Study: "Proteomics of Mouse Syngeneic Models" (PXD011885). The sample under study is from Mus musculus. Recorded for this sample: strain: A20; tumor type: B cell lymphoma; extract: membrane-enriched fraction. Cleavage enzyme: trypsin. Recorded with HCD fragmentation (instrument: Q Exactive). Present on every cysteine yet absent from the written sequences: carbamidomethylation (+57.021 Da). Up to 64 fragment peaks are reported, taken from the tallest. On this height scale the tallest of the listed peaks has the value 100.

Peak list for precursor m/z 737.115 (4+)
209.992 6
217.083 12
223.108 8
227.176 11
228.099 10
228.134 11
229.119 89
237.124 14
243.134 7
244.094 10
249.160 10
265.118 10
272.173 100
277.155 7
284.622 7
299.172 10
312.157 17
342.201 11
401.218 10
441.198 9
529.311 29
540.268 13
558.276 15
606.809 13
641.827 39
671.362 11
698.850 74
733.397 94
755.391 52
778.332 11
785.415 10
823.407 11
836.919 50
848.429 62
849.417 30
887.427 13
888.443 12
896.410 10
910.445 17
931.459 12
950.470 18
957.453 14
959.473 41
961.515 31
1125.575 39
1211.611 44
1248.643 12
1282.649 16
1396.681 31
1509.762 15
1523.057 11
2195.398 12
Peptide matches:
1. VELSEINGDAGSTYINASYIDGFKEPR, 0.99
PTMs: none; Chemical formula: C129H197N33O46; Backbone bonds with an ion: 18 of 26; Taxon: Mus musculus; Precursor neutral mass: 2944.431 Da; Residues whose order the peaks leave open: V1-E2, S4-E5, G8-D9, G11-T13, S18-Y19, G22-F23, P26-R27
Marked peaks:
209.992 6 n/a
217.083 12 int SE
223.108 8 n/a
227.176 11 n/a
228.099 10 n/a
228.134 11 int IN
229.119 89 b2
237.124 14 int TY-CO
243.134 7 int EL
244.094 10 int GDA
249.160 10 int YI-CO
265.118 10 int TY
272.173 100 y2
277.155 7 int YI
284.622 7 n/a
299.172 10 int INA
312.157 17 n/a
342.201 11 b3
401.218 10 y3
441.198 9 n/a
529.311 29 y4
540.268 13 b5-H2O
558.276 15 b5
606.809 13 n/a
641.827 39 y11^2
671.362 11 b6
698.850 74 y12^2
733.397 94 y6
755.391 52 y13^2
778.332 11 n/a
785.415 10 b7
823.407 11 n/a
836.919 50 y14^2
848.429 62 y7
849.417 30 n/a
887.427 13 n/a
888.443 12 n/a
896.410 10 n/a
910.445 17 n/a
931.459 12 n/a
950.470 18 y17-H2O^2
957.453 14 b9
959.473 41 y17^2
961.515 31 y8
1125.575 39 n/a
1211.611 44 y10
1248.643 12 n/a
1282.649 16 y11
1396.681 31 y12
1509.762 15 y13
1523.057 11 n/a
2195.398 12 n/a